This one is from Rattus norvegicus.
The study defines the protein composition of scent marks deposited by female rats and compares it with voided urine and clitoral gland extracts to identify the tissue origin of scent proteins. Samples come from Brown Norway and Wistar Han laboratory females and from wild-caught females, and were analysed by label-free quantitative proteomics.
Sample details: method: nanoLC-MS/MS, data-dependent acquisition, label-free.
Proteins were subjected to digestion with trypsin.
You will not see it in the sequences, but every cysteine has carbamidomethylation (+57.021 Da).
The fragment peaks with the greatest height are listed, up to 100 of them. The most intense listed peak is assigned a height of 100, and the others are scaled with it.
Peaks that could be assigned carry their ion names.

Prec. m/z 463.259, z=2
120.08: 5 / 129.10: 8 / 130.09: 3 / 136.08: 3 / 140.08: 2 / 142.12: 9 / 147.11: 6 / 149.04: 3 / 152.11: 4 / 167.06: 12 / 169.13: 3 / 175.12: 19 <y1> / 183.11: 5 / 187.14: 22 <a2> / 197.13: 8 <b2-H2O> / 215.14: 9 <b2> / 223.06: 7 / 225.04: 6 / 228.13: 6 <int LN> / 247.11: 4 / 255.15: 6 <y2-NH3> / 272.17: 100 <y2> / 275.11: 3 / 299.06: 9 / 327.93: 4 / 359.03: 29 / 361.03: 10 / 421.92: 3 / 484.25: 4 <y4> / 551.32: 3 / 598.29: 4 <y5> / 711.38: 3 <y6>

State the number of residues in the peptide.
It has 8 residues.

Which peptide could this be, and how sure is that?
LTLNPDPR
Chance of being right: 99%
Close rivals: nothing close

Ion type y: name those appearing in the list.
y1, y2, y4, y5 and y6.

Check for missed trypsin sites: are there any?
None were missed.

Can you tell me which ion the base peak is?
At m/z 272.17 the ion is y2, which denotes the last 2 residues (PR), charge 1+.